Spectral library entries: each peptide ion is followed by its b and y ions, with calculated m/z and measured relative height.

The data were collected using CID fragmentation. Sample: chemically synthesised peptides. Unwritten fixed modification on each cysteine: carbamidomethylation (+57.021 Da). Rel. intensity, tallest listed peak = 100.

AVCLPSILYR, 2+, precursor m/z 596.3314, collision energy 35
171.11,1 "b2" | 175.12,1 "y1" | 326.19,1 "y5²⁺" | 331.14,28 "b3" | 338.18,6 "y2"
374.72,1 "y6²⁺" | 431.26,1 "y7²⁺" | 444.23,26 "b4" | 451.27,5 "y3" | 511.28,67 "y8²⁺"
541.28,2 "b5" | 560.81,2 "y9²⁺" | 564.35,1 "y4" | 628.31,1 "b6" | 651.38,3 "y5"
741.40,3 "b7" | 748.44,100 "y6" | 854.48,5 "b8" | 861.52,23 "y7" | 1017.54,2 "b9"
1021.55,15 "y8" | 1120.62,1 "y9"

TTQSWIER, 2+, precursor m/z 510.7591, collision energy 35
175.12,17 "y1" | 203.10,23 "b2" | 302.17,1 "y4²⁺" | 304.16,22 "y2" | 331.16,4 "b3"
409.71,71 "y6²⁺" | 417.25,31 "y3" | 418.19,13 "b4" | 460.24,13 "y7²⁺" | 603.32,24 "y4"
604.27,12 "b5" | 690.36,75 "y5" | 717.36,7 "b6" | 818.42,100 "y6" | 846.40,7 "b7"
919.46,2 "y7"

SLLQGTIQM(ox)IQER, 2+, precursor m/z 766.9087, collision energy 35
304.16,15 "y2" | 314.21,11 "b3" | 432.22,47 "y3" | 442.27,10 "b4" | 467.24,1 "y7²⁺"
499.29,5 "b5" | 517.77,1 "y8²⁺" | 545.30,27 "y4" | 546.28,8 "y9²⁺" | 600.34,11 "b6"
610.31,59 "y10²⁺" | 666.85,80 "y11²⁺" | 692.34,39 "y5" | 713.42,18 "b7" | 723.39,3 "y12²⁺"
820.40,100 "y6" | 841.48,9 "b8" | 933.48,38 "y7" | 988.51,15 "b9" | 1034.53,23 "y8"
1091.55,88 "y9" | 1101.60,30 "b10" | 1219.61,14 "y10" | 1229.66,13 "b11" | 1332.69,2 "y11"
1358.70,10 "b12"

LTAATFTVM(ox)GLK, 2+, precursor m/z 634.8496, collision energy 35
215.14,11 "b2" | 260.20,1 "y2" | 286.18,5 "b3" | 317.22,18 "y3" | 332.69,1 "y6²⁺"
357.21,21 "b4" | 456.75,5 "y8²⁺" | 458.26,18 "b5" | 464.25,19 "y4" | 492.27,2 "y9²⁺"
527.78,13 "y10²⁺" | 563.32,23 "y5" | 578.31,10 "y11²⁺" | 605.33,14 "b6" | 664.37,54 "y6"
706.38,5 "b7" | 805.45,4 "b8" | 811.44,89 "y7" | 912.49,100 "y8" | 952.48,10 "b9"
983.52,35 "y9" | 1009.50,2 "b10" | 1054.56,65 "y10" | 1122.59,26 "b11" | 1155.61,3 "y11"

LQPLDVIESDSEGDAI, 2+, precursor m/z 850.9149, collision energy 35
242.15,1 "b2" | 318.17,1 "y3" | 339.20,1 "b3" | 375.19,3 "y4" | 452.29,12 "b4"
504.23,5 "y5" | 567.31,11 "b5" | 591.26,13 "y6" | 666.38,74 "b6" | 706.29,12 "y7"
779.47,100 "b7" | 793.32,58 "y8" | 908.51,80 "b8" | 922.36,85 "y9" | 995.54,20 "b9"
1035.45,57 "y10" | 1110.57,16 "b10" | 1134.52,11 "y11" | 1197.60,6 "b11" | 1249.54,20 "y12"
1326.64,12 "b12" | 1362.63,1 "y13" | 1383.66,3 "b13" | 1459.68,3 "y14" | 1498.69,20 "b14"
1569.73,5 "b15"

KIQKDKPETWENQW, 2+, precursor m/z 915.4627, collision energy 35
333.16,2 "y2" | 370.24,3 "b3" | 447.20,4 "y3" | 484.28,1 "b8²⁺" | 498.34,11 "b4"
534.81,1 "b9²⁺" | 576.24,2 "y4" | 609.28,1 "y9²⁺" | 613.37,17 "b5" | 627.85,3 "b10²⁺"
666.80,1 "y10²⁺" | 692.37,7 "b11²⁺" | 730.84,1 "y11²⁺" | 741.46,47 "b6" | 749.39,19 "b12²⁺"
762.32,5 "y5" | 794.87,8 "y12²⁺" | 813.42,100 "b13²⁺" | 838.51,2 "b7" | 851.42,18 "y13²⁺"
863.37,6 "y6" | 967.56,17 "b8" | 992.41,1 "y7" | 1068.60,13 "b9" | 1089.46,47 "y8"
1217.56,32 "y9" | 1254.68,22 "b10" | 1332.59,13 "y10" | 1383.73,23 "b11" | 1460.68,8 "y11"
1497.77,10 "b12" | 1588.74,1 "y12" | 1625.83,1 "b13" | 1701.82,1 "y13"